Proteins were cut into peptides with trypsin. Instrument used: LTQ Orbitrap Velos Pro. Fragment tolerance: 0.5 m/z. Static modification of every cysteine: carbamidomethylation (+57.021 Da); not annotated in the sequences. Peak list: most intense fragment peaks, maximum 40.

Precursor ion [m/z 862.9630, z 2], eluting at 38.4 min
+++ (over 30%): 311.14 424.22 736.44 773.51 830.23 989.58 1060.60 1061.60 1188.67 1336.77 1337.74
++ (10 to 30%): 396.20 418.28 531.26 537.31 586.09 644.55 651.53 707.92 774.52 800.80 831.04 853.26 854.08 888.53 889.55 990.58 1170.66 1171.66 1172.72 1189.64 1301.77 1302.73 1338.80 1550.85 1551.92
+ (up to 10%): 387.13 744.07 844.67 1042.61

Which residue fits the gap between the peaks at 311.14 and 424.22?
The spacing of 113.08 matches leucine or isoleucine (L/I), whose residue mass is 113.08.

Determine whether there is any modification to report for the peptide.
Yes. Reportable: cyclisation to pyroglutamate on the N-terminus.

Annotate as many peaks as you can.
m/z 311.14: b3
m/z 396.20: a4
m/z 418.28: y3
m/z 424.22: b4
m/z 531.26: y4 or y9²⁺
m/z 537.31: b5
m/z 586.09: y10-H2O²⁺
m/z 644.55: y5
m/z 651.53: y11²⁺
m/z 707.92: y12²⁺
m/z 736.44: b7
m/z 773.51: y6
m/z 774.52: y6+i
m/z 854.08: precursor-H2O²⁺
m/z 888.53: y7
m/z 889.55: y7+i
m/z 989.58: y8
m/z 990.58: y8+i
m/z 1042.61: y9-H2O
m/z 1060.60: y9
m/z 1061.60: y9+i
m/z 1170.66: y10-H2O
m/z 1171.66: y10-NH3
m/z 1172.72: y10-NH3+i
m/z 1188.67: y10
m/z 1189.64: y10+i
m/z 1301.77: y11
m/z 1302.73: y11+i
m/z 1550.85: b14
m/z 1551.92: b14+i

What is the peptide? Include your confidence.
[Gln->pyro-Glu]-QQALLQATDELIKDR
Certainty: 99%